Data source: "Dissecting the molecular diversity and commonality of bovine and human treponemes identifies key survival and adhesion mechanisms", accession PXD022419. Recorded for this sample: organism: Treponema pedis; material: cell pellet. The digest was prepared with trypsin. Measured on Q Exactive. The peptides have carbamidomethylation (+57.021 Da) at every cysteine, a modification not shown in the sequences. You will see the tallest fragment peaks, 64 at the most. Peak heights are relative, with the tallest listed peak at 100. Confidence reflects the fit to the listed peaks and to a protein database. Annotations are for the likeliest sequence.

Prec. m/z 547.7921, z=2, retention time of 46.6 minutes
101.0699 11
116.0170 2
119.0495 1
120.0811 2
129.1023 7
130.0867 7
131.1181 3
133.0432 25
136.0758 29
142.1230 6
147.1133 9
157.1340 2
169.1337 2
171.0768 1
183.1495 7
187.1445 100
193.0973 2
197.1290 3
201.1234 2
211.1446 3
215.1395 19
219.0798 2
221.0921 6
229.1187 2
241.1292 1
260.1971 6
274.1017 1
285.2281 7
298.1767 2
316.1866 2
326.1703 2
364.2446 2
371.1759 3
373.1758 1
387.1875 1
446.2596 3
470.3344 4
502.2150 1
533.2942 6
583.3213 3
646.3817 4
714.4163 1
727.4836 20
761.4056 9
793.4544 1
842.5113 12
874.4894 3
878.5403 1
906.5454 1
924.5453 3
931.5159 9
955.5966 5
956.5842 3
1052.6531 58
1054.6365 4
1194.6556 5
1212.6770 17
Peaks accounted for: y1 +K = 147.1133, y2 +L = 260.1971, y4 +GE = 446.2596, y5 +S = 533.2942, y6 +I = 646.3817, y7 +D = 761.4056, y8 +L = 874.4894, y9 +G = 931.5159, b2 +YG = 221.0921, y1-H2O = 129.1023, y1-NH3 = 130.0867, a2 = 193.0973, internal SGE = 274.1017, internal DISG = 373.1758, internal ISGE = 387.1875, imm Y = 136.0758
Possible peptides:
  YGLDISGELK [99%]
Modifications: none; Molecular formula: C49H79N11O17; From protein: Acetyl-coenzyme A carboxylase carboxyl transferase subunit alpha (accA, S6A148); Protein positions: 25-34
Probably co-isolated: TITLCPIDTRPIIK/3 at m/z 547.65, with b2 = 215.1395, b3 = 316.1866, y4 = 470.3344, y6 = 727.4836, y7 = 842.5113, y8 = 955.5966, y9 = 1052.6531, y10 = 1212.6770